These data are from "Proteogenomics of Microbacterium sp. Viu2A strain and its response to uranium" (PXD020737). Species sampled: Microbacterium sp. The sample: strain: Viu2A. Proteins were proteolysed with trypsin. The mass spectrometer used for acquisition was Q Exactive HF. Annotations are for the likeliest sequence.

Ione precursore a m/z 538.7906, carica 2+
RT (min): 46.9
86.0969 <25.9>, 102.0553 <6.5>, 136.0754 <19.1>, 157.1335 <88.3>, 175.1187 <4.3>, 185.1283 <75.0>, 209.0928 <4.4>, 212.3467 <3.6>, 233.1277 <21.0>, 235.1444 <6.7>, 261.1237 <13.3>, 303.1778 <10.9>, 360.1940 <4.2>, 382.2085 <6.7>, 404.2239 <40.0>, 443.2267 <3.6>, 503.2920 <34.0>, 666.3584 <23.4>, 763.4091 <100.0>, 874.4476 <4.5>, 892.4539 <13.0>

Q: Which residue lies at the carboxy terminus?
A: R, that is, arginine.

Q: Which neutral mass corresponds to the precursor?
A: It is 1075.567 Da, since (m/z − 1.00728) × 2 gives that value.

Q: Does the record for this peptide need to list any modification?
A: None to report.

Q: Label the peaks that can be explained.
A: immonium L/I (86.0969) | immonium E (102.0553) | immonium Y (136.0754) | a2+ (157.1335) | y1+ (175.1187) | b2+ (185.1283) | int. PY-CO (233.1277) | int. PY (261.1237) | y3+ (303.1778) | int. PYV (360.1940) | y7++ (382.2085) | y4+ (404.2239) | y5+ (503.2920) | y6+ (666.3584) | y7+ (763.4091) | y8-H2O+ (874.4476) | y8+ (892.4539)

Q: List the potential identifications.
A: ALEPYVTAGR - confident, 99%

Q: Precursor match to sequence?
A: m/z calculated: 538.7904. Resulting error: +0.4 ppm.

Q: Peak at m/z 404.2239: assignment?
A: Assignment for m/z 404.2239: y4+, i.e. the last 4 residues (TAGR), charge 1+.

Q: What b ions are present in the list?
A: b2.

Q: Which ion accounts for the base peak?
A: m/z 763.4091 = y7+; the last 7 residues (PYVTAGR), charge 1+.